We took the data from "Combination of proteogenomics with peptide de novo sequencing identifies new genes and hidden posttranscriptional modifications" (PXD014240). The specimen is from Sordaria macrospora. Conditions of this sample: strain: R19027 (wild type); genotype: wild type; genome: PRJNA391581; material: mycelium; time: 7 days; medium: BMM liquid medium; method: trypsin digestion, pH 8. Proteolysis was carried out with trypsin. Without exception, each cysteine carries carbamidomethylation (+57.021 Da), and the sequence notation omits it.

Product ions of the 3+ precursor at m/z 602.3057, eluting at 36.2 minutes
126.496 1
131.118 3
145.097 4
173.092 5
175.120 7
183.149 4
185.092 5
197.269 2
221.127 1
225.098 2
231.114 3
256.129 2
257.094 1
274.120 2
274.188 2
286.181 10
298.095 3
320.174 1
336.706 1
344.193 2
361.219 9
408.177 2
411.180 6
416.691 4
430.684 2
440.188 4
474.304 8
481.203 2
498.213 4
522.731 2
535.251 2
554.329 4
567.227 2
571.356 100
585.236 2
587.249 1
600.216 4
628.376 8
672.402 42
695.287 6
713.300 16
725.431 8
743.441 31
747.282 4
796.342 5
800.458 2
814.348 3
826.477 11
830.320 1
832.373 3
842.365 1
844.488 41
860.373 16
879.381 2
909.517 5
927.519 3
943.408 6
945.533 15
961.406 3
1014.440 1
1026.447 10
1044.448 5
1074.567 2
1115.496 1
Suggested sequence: LCHSSQFTTATPLSVR, almost certain
PTMs: only the fixed ones
Intensity explained: 82%
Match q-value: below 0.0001
Source protein: FAD/NAD(P)-binding domain-containing protein (SMACR_05687, A0A8S8ZW16)
Position in protein: 397-412
Order not shown by the fragments: L1-C2
Explained peaks:
126.496 1 none
131.118 3 none
145.097 4 TA-CO internal
173.092 5 TA internal
175.120 7 y1+
183.149 4 none
185.092 5 none
197.269 2 none
221.127 1 none
225.098 2 HS internal
231.114 3 none
256.129 2 none
257.094 1 none
274.120 2 b2+
274.188 2 y2+
286.181 10 y5++
298.095 3 CH internal
320.174 1 none
336.706 1 y6++
344.193 2 y3-NH3+
361.219 9 y3+
408.177 2 none
411.180 6 b3+
416.691 4 none
430.684 2 b7++
440.188 4 HSSQ internal
474.304 8 y4+
481.203 2 none
498.213 4 b4+
522.731 2 b9-H2O++
535.251 2 none
554.329 4 y5-NH3+
567.227 2 b5-H2O+
571.356 100 y5+
585.236 2 b5+
587.249 1 none
600.216 4 none
628.376 8 none
672.402 42 y6+
695.287 6 b6-H2O+
713.300 16 b6+
725.431 8 y7-H2O+
743.441 31 y7+
747.282 4 none
796.342 5 none
800.458 2 none
814.348 3 none
826.477 11 y8-H2O+
830.320 1 none
832.373 3 a7+
842.365 1 b7-H2O+
844.488 41 y8+
860.373 16 b7+
879.381 2 none
909.517 5 none
927.519 3 y9-H2O+
943.408 6 b8-H2O+
945.533 15 y9+
961.406 3 b8+
1014.440 1 none
1026.447 10 none
1044.448 5 b9-H2O+
1074.567 2 none
1115.496 1 b10-H2O+